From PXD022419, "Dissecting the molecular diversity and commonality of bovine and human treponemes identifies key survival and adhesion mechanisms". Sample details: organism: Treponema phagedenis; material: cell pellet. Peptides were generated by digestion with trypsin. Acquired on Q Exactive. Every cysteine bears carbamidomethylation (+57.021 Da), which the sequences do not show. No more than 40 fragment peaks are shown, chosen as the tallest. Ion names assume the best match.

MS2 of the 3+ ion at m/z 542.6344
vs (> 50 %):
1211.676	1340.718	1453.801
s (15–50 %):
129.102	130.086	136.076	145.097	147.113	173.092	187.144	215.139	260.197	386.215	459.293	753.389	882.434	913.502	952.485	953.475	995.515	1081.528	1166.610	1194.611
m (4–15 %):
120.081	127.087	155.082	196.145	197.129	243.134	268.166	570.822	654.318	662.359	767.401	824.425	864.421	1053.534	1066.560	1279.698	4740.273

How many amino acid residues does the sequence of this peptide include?
Number of residues: 15.

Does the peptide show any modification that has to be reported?
Negative.

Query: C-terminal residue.
It is lysine (K).

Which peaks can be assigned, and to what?
147.113 = y1 +K | 260.197 = y2 +I | 459.293 = y4 +AQ | 913.502 = y8 | 570.822 = y10++ +AR | 1211.676 = y11 +A | 1340.718 = y12 +E | 1453.801 = y13 +L | 173.092 = b2 +AT | 129.102 = y1-H2O | 130.086 = y1-NH3 | 155.082 = b2-H2O | 268.166 = b3-H2O | 145.097 = a2 | 187.144 = int(TL-CO) | 197.129 = int(TL-H2O) | 215.139 = int(TL) | 243.134 = int(LE)

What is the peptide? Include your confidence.
ATLEAARPEIDAQIK [0.99]

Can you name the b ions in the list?
b2.

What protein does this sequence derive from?
Extracellular solute-binding protein (FUT82_07510, A0AAE6ITW6, Treponema phagedenis), residues 459 to 473 (other genes whose proteins hold it: 1).

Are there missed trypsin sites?
Count: 0.

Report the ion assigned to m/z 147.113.
The signal at m/z 147.113 corresponds to y1, namely the last residue (K), charge 1+.